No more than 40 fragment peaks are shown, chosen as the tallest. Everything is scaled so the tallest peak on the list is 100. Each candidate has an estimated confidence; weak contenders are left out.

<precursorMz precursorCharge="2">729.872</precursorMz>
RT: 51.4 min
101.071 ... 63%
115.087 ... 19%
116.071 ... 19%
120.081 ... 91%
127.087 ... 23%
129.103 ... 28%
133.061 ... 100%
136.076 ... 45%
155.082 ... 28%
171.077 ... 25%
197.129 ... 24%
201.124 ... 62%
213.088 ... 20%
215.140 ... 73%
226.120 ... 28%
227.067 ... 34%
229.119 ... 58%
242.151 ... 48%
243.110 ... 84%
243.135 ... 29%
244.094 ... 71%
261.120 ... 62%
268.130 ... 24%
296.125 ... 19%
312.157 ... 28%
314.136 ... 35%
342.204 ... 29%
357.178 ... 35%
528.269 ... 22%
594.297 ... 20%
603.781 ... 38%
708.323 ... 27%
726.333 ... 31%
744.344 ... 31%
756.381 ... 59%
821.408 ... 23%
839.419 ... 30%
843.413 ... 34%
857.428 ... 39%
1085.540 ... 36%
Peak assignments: 133.061: y1, 243.110: y2-H2O, 215.140: a2, 244.094: y2-NH3, 101.071: imm. Q, 261.120: y2, 857.428: b8, 1085.540: b10, 357.178: y3-NH3, 314.136: internal PDT, 744.344: b7, 726.333: b7-H2O, 839.419: b8-H2O, 342.204: internal LLD, 243.135: b2, 312.157: b3-H2O, 528.269: internal PDTTL, 296.125: internal PDT-H2O
Putative IDs:
1. EISPDTTLLDLQN (confidence 99%)
Cleavages seen: 6 of 12; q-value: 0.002; Observed mass: 1457.729 Da; Specificity: one end was not made by the enzyme; Residues whose order the peaks leave open: E1-I2, S3-T7, L9-D10

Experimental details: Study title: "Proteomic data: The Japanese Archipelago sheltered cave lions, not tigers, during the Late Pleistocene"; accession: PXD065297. Protease: trypsin. These are HCD spectra acquired on Orbitrap Exploris 480.